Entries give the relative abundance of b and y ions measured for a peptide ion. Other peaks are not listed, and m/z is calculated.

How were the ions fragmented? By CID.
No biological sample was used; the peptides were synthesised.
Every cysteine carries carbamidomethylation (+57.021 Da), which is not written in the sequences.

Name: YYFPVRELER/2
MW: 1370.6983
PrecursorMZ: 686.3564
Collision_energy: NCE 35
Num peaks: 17
304.1616 2 y2
327.1339 31 b2
401.2325 2 y6++
417.2456 29 y3
449.7589 19 y7++
474.2024 4 b3
523.2931 32 y8++
546.2882 13 y4
571.2551 2 b4
604.8248 13 y9++
670.3235 1 b5
826.4246 10 b6
898.5105 13 y7
955.4672 31 b7
1045.5789 5 y8
1068.5513 10 b8
1197.5939 100 b9

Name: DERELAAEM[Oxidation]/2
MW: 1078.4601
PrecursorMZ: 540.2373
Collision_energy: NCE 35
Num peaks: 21
166.0532 42 y1
245.0768 12 b2
265.6139 6 b4++
295.0958 44 y2
322.1559 2 b5++
357.6745 8 b6++
366.1329 52 y3
393.1931 4 b7++
401.1779 8 b3
418.2025 12 y7++
437.1701 48 y4
457.7143 26 b8++
482.7238 18 y8++
530.2205 100 b4
550.2542 2 y5
643.3046 66 b5
679.2967 4 y6
714.3417 80 b6
785.3788 86 b7
835.3978 10 y7
914.4214 84 b8

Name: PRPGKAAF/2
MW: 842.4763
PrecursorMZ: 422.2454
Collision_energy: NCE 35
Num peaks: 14
166.0863 21 y1
237.1234 17 y2
254.1611 51 b2
268.6688 5 b5++
295.6685 30 y6++
304.1874 17 b6++
308.1605 3 y3
339.7059 100 b7++
373.7190 2 y7++
408.2354 3 b4
536.3303 29 b5
590.3297 35 y6
607.3674 24 b6
678.4045 11 b7

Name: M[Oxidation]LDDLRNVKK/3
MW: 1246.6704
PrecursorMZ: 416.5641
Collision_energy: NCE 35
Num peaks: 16
147.1128 3 y1
244.6632 1 y4++
261.1267 4 b2
322.7137 2 y5++
374.2762 4 y3
376.1537 5 b3
379.2558 100 y6++
380.6866 30 b6++
436.7693 4 y7++
437.7080 2 b7++
487.2422 3 b8++
488.3191 2 y4
491.1806 30 b4
494.2827 32 y8++
550.8248 14 y9++
973.4772 2 b8